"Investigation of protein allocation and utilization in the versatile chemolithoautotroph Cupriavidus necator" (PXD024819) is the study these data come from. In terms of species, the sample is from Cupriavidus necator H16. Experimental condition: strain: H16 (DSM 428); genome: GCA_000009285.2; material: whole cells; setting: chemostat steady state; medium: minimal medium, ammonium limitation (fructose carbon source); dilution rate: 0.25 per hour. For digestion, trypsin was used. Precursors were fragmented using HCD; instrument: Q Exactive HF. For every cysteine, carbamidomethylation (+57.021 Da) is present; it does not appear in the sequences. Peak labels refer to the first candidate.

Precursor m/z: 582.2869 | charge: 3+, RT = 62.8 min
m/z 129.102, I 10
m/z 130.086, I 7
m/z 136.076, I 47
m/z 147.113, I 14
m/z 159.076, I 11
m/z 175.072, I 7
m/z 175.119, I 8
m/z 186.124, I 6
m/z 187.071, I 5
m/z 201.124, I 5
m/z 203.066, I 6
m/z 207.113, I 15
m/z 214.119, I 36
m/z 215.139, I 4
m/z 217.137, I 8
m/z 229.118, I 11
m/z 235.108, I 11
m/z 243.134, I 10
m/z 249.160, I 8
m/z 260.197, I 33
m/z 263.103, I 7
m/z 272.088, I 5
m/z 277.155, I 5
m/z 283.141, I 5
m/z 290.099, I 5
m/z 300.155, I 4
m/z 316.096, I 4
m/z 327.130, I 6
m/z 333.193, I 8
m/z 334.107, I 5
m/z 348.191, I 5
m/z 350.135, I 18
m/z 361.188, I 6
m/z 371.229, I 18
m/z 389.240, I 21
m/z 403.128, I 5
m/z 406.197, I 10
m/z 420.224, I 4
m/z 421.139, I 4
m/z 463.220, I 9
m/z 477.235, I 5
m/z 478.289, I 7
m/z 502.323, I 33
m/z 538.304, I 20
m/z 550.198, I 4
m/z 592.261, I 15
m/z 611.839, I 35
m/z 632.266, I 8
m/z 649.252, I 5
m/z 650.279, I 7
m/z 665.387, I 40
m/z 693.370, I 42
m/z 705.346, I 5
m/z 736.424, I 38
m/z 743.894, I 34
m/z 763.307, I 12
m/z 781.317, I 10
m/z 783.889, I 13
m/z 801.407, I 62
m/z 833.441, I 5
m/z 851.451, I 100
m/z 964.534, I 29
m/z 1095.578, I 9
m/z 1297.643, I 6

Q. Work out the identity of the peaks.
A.
ion	m/z
y(1) +K	147.113
y(2) +L	260.197
y(3) +E	389.240
y(4) +I	502.323
y(5) +Y	665.387
y(6) +A	736.424
y(7) +D	851.451
y(8) +I	964.534
y(9) +M	1095.578
y(11) +N(deam)S	1297.643
b(3) +GGV	214.119
b(4) +F	361.188
b(7) +SN(deam)S	650.279
b(8) +M	781.317
y(1)-H2O	129.102
y(1)-NH3	130.086
y(3)-H2O	371.229
y(7)-H2O	833.441
b(7)-H2O	632.266
b(8)-H2O	763.307
a(3)	186.124
a(4)	333.193
int DA-CO	159.076
int SN(deam)-CO	175.072
int DA	187.071
int ID-CO	201.124
int SN(deam)	203.066
int FS-CO	207.113
int IE-CO	215.139
int ID	229.118
int FS	235.108
int IE	243.134
int YI-CO	249.160
int SN(deam)S-H2O	272.088
int YI	277.155
int SN(deam)S	290.099
int IDA	300.155
int N(deam)SM-H2O	316.096
int N(deam)SM	334.107
int AYI	348.191
int FSN(deam)	350.135
int YIE	406.197
int SN(deam)SM	421.139
int IDAY	463.220
int AYIE	477.235
immonium Y	136.076

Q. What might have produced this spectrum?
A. GGVFSN(deam)SMIDAYIELK
P(correct): 95%

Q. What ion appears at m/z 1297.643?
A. m/z 1297.643: y(11), the last 11 residues (NSMIDAYIELK), charge 1+.

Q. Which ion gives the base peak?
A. What appears at m/z 851.451 is y(7), namely the last 7 residues (DAYIELK), charge 1+.

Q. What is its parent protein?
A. Glutamine synthetase (glnA1, Q0K990), residues 434 to 449.